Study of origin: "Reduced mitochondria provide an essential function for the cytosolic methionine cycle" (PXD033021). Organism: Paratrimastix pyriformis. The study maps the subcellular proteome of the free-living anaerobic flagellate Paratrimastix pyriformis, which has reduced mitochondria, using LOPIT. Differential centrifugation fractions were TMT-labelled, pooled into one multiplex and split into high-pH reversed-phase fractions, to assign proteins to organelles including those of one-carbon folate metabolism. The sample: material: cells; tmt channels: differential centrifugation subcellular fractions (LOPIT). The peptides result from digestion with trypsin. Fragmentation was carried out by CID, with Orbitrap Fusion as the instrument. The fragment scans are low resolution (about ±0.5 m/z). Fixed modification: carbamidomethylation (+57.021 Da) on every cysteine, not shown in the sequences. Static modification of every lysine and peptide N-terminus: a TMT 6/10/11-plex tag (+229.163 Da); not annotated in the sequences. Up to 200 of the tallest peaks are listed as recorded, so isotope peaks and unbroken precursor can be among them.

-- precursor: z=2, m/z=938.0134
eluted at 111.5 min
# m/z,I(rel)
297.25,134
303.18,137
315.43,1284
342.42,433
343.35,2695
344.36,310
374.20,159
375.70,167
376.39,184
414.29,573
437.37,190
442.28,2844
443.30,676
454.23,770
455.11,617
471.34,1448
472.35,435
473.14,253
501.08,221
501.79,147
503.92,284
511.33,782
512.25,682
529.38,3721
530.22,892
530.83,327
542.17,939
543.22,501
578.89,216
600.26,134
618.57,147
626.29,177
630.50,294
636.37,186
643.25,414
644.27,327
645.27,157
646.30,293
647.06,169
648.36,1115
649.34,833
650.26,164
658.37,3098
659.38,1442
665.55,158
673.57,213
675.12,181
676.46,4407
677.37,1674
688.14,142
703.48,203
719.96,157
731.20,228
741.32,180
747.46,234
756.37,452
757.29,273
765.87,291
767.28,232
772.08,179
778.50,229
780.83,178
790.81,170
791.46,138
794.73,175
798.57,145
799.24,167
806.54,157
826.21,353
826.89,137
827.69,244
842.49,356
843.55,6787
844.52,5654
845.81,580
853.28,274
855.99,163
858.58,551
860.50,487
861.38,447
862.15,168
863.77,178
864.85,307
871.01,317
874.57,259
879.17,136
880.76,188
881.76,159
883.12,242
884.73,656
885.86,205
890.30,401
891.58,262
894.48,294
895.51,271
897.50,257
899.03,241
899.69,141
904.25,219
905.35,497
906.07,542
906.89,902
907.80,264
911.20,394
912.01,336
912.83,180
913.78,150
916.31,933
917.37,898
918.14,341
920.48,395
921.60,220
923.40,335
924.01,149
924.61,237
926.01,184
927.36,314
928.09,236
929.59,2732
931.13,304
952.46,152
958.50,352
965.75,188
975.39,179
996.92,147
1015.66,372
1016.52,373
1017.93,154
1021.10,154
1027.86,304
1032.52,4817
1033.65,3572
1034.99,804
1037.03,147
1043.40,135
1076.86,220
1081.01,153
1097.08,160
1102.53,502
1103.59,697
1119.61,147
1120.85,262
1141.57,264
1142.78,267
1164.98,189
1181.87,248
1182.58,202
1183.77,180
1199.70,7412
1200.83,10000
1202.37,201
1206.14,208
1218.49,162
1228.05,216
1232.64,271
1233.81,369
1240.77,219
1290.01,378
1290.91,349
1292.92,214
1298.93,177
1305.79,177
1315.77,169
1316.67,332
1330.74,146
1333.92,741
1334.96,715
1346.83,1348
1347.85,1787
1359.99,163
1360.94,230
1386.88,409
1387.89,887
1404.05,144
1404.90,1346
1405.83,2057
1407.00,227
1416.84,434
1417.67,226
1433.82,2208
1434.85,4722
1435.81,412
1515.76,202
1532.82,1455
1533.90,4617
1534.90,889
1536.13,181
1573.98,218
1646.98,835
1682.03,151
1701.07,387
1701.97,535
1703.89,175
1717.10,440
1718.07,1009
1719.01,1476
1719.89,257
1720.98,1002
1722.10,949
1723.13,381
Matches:
1. IVSFPSGDSLTAPAQR - firm
Modifications: only the fixed ones; Error: +1.2 ppm; Intensity explained: 41%; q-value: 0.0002; Order not fixed by the main ion series: S9-T11, P13-Q15
Marked peaks:
m/z 315.43: a1+
m/z 343.35: b1+
m/z 442.28: b2+
m/z 443.30: b2+ isotope
m/z 471.34: y4+
m/z 472.35: y4+ isotope
m/z 511.33: b3-H2O+
m/z 529.38: b3+
m/z 530.22: b3+ isotope
m/z 658.37: b4-H2O+
m/z 659.38: b4-H2O+ isotope
m/z 676.46: b4+
m/z 677.37: b4+ isotope
m/z 842.49: b6-H2O+
m/z 843.55: y8+
m/z 860.50: b6+
m/z 958.50: y9+
m/z 1032.52: b8+
m/z 1033.65: b8+ isotope
m/z 1102.53: y11+
m/z 1199.70: y12+
m/z 1333.92: b11+
m/z 1334.96: b11+ isotope
m/z 1346.83: y13+
m/z 1386.88: b12-H2O+
m/z 1404.90: b12+
m/z 1433.82: y14+
m/z 1532.82: y15+
m/z 1701.07: b15+